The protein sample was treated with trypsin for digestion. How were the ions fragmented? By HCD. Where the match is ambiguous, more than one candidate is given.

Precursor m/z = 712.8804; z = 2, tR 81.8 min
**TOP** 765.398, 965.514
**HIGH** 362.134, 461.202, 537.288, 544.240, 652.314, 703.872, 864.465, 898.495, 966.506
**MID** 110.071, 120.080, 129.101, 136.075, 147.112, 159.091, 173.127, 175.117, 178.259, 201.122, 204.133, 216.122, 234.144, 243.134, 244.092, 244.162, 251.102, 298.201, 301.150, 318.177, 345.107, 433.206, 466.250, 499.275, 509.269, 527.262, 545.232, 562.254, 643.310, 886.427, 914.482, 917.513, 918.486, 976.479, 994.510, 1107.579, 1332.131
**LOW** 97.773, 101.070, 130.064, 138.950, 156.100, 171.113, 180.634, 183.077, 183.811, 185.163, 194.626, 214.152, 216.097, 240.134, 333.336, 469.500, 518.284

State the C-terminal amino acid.
It is lysine (K).

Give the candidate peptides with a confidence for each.
ELFHPEQLINGK
Chance of being right: 0.99

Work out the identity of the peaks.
[(101.070, "imm Q"), (110.071, "imm H"), (120.080, "imm F"), (129.101, "y1-H2O"), (147.112, "y1"), (204.133, "y2"), (243.134, "b2"), (301.150, "y3-NH3"), (318.177, "y3"), (509.269, "y9-H2O++"), (518.284, "y9++"), (527.262, "b4"), (703.872, "p-H2O++"), (898.495, "y8"), (966.506, "a8"), (976.479, "b8-H2O"), (994.510, "b8"), (1107.579, "b9")]